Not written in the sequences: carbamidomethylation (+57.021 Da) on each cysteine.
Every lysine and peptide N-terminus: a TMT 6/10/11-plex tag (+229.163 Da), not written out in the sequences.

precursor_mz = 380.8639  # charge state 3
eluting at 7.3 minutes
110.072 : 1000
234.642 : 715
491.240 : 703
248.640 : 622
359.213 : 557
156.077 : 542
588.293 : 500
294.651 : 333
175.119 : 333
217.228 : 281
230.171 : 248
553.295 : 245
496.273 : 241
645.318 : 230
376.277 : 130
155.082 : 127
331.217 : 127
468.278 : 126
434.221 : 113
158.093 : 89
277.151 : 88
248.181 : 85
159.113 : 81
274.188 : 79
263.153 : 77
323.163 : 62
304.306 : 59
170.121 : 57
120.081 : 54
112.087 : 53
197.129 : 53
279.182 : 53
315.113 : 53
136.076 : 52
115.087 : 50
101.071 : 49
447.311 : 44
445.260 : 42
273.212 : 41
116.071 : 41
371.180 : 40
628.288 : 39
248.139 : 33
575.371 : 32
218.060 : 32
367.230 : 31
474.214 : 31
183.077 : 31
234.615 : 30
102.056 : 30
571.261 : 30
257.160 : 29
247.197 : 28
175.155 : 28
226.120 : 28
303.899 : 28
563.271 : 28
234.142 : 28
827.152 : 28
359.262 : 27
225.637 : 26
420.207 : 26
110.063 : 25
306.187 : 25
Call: EHGPGCVR
Certainty: near certain
Alternatives: nothing close
PTMs: only the fixed ones
Elemental formula: C44[13C]4H78N15[15N]O14S
Calculated mass: 1139.5709 Da
Intensity explained: 67%
Organism: Rattus norvegicus
Observed mass: 1139.570 Da
Fragment ions: y1 +R = 175.119, y2 +V = 274.188, y3 +C = 434.221, y4 +G = 491.240, y5 +P = 588.293, y5²⁺ = 294.651, y6 +G = 645.318, y6²⁺ = 323.163, b1 +E = 359.213, b2 +H = 496.273, b2²⁺ = 248.640, b3 +G = 553.295, b3²⁺ = 277.151, y1-NH3 = 158.093, y2-NH3 = 257.160, y4-NH3 = 474.214, y6-NH3 = 628.288, a1 = 331.217, a2 = 468.278, int GP = 155.082, int GC = 218.060, int PGC = 315.113, Imm-E = 102.056, Imm-H = 110.072, Imm-R-NH3 = 112.087, tag ion = 230.171

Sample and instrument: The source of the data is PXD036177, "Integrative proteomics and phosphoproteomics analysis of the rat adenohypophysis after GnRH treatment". The sample analysed here came from Rattus norvegicus. Proteins were digested with trypsin. Setup: Q Exactive HF, HCD.